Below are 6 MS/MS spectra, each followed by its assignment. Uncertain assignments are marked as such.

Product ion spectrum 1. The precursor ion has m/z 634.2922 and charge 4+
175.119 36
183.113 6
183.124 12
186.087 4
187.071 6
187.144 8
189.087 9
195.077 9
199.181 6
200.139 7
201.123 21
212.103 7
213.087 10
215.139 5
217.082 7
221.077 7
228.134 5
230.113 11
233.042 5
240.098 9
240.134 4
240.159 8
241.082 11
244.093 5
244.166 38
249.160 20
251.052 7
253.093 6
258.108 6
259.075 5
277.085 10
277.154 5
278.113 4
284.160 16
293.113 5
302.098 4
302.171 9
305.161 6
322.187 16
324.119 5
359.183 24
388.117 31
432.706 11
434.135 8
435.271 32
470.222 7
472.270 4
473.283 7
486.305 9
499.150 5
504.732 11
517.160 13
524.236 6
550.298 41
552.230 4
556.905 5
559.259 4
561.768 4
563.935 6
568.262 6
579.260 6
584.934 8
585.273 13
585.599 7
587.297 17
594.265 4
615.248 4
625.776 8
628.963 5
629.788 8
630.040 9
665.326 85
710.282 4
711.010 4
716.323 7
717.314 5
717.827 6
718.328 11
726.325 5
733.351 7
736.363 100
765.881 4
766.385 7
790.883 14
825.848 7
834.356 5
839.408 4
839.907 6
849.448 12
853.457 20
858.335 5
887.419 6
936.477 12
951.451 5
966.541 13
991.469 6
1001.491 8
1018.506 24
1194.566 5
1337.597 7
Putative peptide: QEM[Oxidation]EVQN[Deamidated]QHAKEESLADDLFR (60%); else QEM[Oxidation]EVQNQ[Deamidated]HAKEESLADDLFR (30%); else QEM[Oxidation]EVQ[Deamidated]NQHAKEESLADDLFR (5%)
Protein: Nibrin (NBN, O60934)
Organism: Homo sapiens
Labelled peaks (best match): 175.119 y1, 322.187 y2, 435.271 y3, 550.298 y4, 665.326 y5, 736.363 y6, 849.448 y7, 936.477 y8, 1194.566 y10, 765.881 y13^2+, 887.419 y15^2+, 951.451 y16^2+, 258.108 b2, 305.161 y2-NH3, 240.098 b2-H2O, 241.082 b2-NH3, 388.117 b3-NH3, 517.160 b4-NH3, 615.248 b5-H2O, 858.335 b7-H2O, 834.356 b14-H2O^2+, 230.113 a2, 629.788 parent-H2O^4+, 630.040 parent-NH3^4+, 183.113 int. SL-H2O, 187.071 int. AD, 189.087 int. ES-CO, 200.139 int. AK, 201.123 int. SL, 217.082 int. ES, 228.134 int. VQ, 244.093 int. QN[Deamidated], 259.075 int. EM[Oxidation]-H2O, 277.085 int. EM[Oxidation], 302.098 int. ADD, 766.385 y13^2+ isotope

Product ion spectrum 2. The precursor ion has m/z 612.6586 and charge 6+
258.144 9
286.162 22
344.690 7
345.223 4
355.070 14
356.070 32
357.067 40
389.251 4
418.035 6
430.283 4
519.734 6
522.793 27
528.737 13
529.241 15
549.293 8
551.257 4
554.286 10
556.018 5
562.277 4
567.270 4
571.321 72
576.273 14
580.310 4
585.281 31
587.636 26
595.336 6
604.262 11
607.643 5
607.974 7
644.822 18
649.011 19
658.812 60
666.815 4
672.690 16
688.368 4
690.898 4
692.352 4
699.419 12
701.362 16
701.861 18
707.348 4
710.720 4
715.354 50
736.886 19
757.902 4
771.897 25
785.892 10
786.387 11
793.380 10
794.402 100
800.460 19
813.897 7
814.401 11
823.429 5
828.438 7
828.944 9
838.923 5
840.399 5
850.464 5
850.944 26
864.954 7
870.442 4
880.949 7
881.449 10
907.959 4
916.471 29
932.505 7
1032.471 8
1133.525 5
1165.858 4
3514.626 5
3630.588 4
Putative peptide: ISMDHPHHTLFIILALAN[Deamidated]ANRDEFLTKPEVAR (80%); else ISMDHPHHTLFIILALANAN[Deamidated]RDEFLTKPEVAR (5%)
Protein: Serine-protein kinase ATM (ATM, Q13315)
Organism: Homo sapiens
Labelled peaks (best match): 345.223 y3, 571.321 y5, 286.162 y5^2+, 699.419 y6, 800.460 y7, 595.336 y10^2+, 823.429 y14^2+, 549.293 y14^3+, 880.949 y15^2+, 587.636 y15^3+, 916.471 y16^2+, 649.011 y17^3+, 672.690 y18^3+, 528.737 b9^2+, 585.281 b10^2+, 658.812 b11^2+, 715.354 b12^2+, 771.897 b13^2+, 828.438 b14^2+, 554.286 y5-NH3, 907.959 y16-NH3^2+, 519.734 b9-H2O^2+, 576.273 b10-H2O^2+, 529.241 b9^2+ isotope, 828.944 b14^2+ isotope, 881.449 y15^2+ isotope

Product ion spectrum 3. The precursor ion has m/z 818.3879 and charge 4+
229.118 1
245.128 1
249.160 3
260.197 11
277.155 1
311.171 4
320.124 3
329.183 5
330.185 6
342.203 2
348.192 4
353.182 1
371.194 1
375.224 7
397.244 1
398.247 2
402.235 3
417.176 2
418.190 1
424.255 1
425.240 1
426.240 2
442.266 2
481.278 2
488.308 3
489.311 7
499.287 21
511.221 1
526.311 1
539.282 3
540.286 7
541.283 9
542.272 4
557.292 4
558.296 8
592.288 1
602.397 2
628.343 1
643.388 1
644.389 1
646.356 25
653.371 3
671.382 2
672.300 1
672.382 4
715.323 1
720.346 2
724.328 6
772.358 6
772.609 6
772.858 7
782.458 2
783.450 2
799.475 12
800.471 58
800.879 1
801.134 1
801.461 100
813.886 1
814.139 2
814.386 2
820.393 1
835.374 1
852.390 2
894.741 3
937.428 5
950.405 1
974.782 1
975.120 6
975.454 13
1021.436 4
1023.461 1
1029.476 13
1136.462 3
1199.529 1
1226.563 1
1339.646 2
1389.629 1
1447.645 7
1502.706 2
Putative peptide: ALYLQQRPEDETELHPTLN[Deamidated]ADDQEC[Carbamidomethyl]KR (90%)
Protein: Serine-protein kinase ATM (ATM, Q13315)
Organism: Homo sapiens
Labelled peaks: 592.288 y4, 720.346 y5, 835.374 y6, 418.190 y6^2+, 950.405 y7, 1021.436 y8, 511.221 y8^2+, 1136.462 y9, 1447.645 y12, 724.328 y12^2+, 1199.529 y20^2+, 894.741 y22^3+, 937.428 y23^3+, 975.120 y24^3+, 1029.476 y25^3+, 772.358 y25^4+, 348.192 b3, 715.323 y12-H2O^2+, 330.185 b3-H2O, 813.886 parent-H2O^4+, 814.139 parent-NH3^4+, 772.609 y25^4+ isotope, 772.858 y25^4+ 2nd isotope, 814.386 parent-NH3^4+ isotope, 975.454 y24^3+ isotope

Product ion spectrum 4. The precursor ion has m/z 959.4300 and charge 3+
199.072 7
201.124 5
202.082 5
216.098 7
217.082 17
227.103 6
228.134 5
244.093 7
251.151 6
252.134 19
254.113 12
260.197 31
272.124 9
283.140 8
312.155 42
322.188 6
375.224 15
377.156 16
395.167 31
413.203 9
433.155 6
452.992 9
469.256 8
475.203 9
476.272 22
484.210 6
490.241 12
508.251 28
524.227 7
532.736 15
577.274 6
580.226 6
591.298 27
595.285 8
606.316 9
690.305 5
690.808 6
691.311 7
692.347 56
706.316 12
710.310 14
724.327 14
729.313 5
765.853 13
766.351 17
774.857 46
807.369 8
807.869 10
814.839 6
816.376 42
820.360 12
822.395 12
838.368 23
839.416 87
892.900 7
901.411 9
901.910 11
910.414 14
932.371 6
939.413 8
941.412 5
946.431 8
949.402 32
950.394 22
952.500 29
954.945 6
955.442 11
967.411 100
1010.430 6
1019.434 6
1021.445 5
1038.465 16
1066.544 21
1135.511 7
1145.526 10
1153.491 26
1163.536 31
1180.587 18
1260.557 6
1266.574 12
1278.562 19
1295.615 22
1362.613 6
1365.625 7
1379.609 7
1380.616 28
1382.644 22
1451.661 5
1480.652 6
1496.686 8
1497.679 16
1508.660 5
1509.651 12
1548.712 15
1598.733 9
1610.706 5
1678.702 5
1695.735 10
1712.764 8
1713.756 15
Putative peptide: EQHLSENEPVDTN[Deamidated]SDNNLFTDTDLK (90%); else EQHLSENEPVDTNSDNNLFTDTDLK at M+1 (10%)
Protein: Nibrin (NBN, O60934)
Organism: Homo sapiens
Labelled peaks (best match): 260.197 y2, 375.224 y3, 476.272 y4, 591.298 y5, 692.347 y6, 839.416 y7, 952.500 y8, 1066.544 y9, 1180.587 y10, 1295.615 y11, 1382.644 y12, 1497.679 y13, 1598.733 y14, 1713.756 y15, 955.442 y17^2+, 395.167 b3, 508.251 b4, 595.285 b5, 724.327 b6, 838.368 b7, 967.411 b8, 484.210 b8^2+, 532.736 b9^2+, 1163.536 b10, 1278.562 b11, 1379.609 b12, 690.305 b12^2+, 1019.434 b18^2+, 822.395 y7-NH3, 1365.625 y12-NH3, 1480.652 y13-NH3, 1695.735 y15-H2O, 946.431 y17-H2O^2+, 377.156 b3-H2O, 490.241 b4-H2O, 577.274 b5-H2O, 706.316 b6-H2O, 820.360 b7-H2O, 949.402 b8-H2O, 950.394 b8-NH3, 475.203 b8-H2O^2+, 524.227 b9-NH3^2+, 1145.526 b10-H2O, 1260.557 b11-H2O, 1010.430 b18-H2O^2+, 939.413 a8, 199.072 int. SE-H2O, 201.124 int. LS, 216.098 int. EN-CO, 217.082 int. SE, 227.103 int. EP, 228.134 int. NL, 244.093 int. EN, 251.151 int. HL, 312.155 int. PVD, 413.203 int. PVDT, 433.155 int. TDTD, 690.808 b12^2+ isotope, 691.311 b12^2+ 2nd isotope

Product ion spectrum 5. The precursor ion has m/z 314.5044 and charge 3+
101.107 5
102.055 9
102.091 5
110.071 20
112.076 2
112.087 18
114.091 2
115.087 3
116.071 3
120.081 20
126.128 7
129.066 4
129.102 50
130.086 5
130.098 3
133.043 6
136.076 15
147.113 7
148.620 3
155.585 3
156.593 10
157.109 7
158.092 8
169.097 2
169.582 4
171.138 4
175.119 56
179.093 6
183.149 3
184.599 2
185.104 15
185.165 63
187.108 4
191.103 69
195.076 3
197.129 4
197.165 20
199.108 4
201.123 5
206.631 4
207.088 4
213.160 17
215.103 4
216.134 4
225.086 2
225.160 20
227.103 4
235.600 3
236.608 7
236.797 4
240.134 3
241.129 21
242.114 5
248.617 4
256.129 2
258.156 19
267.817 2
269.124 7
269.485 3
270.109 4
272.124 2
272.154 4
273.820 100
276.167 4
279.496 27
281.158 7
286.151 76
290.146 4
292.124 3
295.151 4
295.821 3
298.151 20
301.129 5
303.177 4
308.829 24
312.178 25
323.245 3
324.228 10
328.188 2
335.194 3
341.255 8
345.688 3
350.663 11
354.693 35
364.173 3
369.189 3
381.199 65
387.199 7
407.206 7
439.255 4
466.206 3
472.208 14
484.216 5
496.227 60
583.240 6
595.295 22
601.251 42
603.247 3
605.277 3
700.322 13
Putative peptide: unassigned

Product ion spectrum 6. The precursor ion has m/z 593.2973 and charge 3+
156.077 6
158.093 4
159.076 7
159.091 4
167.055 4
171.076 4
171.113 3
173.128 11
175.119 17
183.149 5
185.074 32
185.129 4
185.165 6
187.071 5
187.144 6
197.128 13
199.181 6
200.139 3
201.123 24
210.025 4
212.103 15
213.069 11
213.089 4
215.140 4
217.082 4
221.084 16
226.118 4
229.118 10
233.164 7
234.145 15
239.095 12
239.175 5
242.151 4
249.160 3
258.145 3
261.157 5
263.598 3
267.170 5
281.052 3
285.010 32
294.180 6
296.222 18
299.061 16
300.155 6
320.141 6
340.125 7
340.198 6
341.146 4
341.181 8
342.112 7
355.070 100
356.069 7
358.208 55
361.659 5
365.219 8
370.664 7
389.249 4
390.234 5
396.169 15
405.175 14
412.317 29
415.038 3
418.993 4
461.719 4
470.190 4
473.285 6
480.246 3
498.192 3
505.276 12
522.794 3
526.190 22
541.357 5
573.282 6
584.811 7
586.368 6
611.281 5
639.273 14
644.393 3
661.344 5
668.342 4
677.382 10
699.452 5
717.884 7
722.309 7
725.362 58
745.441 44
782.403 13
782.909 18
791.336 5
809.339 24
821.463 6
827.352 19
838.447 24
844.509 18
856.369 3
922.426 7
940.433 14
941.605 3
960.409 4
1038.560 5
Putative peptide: HSDE[Carbamidomethyl]LTSLLGYFPNK (50%); else H[Carbamidomethyl]SDELTSLLGYFPNK (20%)
Labelled peaks (best match): 261.157 y2, 358.208 y3, 505.276 y4, 668.342 y5, 725.362 y6, 838.447 y7, 1038.560 y9, 340.125 b3, 526.190 b4, 263.598 b4^2+, 639.273 b5, 320.141 b5^2+, 370.664 b6^2+, 827.352 b7, 940.433 b8, 340.198 y3-H2O, 341.181 y3-NH3, 722.309 b6-H2O, 361.659 b6-H2O^2+, 809.339 b7-H2O, 405.175 b7-H2O^2+, 922.426 b8-H2O, 461.719 b8-H2O^2+, 498.192 a4, 611.281 a5

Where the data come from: Sample from Homo sapiens. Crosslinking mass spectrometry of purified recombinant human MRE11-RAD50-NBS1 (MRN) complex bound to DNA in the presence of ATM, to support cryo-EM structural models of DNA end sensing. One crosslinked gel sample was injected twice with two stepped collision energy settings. Cleaved with trypsin. Measured on Orbitrap Exploris 480. Fragment m/z values are singly charged equivalents where a charge could be assigned, and as recorded otherwise.